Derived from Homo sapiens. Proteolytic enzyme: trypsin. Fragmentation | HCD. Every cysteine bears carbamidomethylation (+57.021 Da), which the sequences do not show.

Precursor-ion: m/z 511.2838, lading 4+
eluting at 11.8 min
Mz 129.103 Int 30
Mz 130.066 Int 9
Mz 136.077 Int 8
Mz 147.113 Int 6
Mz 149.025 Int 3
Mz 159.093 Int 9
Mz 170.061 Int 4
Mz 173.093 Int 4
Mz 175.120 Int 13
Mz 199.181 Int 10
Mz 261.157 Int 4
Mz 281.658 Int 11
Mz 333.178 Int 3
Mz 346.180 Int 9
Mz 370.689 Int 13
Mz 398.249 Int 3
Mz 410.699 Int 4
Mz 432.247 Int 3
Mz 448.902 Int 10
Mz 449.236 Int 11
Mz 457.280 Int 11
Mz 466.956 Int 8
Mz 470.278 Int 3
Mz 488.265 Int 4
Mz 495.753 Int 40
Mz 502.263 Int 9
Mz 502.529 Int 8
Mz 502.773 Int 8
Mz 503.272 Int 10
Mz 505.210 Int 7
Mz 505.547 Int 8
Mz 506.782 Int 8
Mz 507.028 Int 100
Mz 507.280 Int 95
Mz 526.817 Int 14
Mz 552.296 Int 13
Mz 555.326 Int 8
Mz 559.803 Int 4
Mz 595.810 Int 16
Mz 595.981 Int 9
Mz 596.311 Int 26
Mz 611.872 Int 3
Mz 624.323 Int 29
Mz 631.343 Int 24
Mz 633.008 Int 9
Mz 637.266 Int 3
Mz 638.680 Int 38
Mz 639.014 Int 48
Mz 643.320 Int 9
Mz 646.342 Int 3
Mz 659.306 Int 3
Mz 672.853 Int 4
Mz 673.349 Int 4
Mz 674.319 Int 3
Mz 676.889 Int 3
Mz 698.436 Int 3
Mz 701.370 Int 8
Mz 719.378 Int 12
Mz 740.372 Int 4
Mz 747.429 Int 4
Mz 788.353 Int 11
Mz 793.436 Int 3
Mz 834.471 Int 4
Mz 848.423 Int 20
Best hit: KKRVEGPGSLGLEESGSRR [99%]
PTMs: none; Calculated monoisotopic mass: 2041.1028 Da; Precursor error: +1.6 ppm; Backbone bonds with an ion: 13 of 18; From protein: Nuclear inhibitor of protein phosphatase 1 (PPP1R8, Q12972); Residues: 235-253; Measured neutral mass: 2041.106 Da
Ion assignments:
129.10,b2++
175.12,y1
281.66,y5++
346.18,y6++
398.25,b7++
410.70,y7++
448.90,y13+++
449.24,y13+++ iso1
470.28,b9++
495.75,y9++
506.78,prec-H2O++++
507.03,prec-NH3++++
507.28,prec-NH3++++ iso1
526.82,b10++
552.30,y10++
555.33,b11++
595.81,y11++
595.98,y17+++
611.87,b12++
624.32,y12++
638.68,y18+++
639.01,y18+++ iso1
672.85,y13++
673.35,y6-H2O
674.32,y6-NH3
698.44,b6
701.37,y14++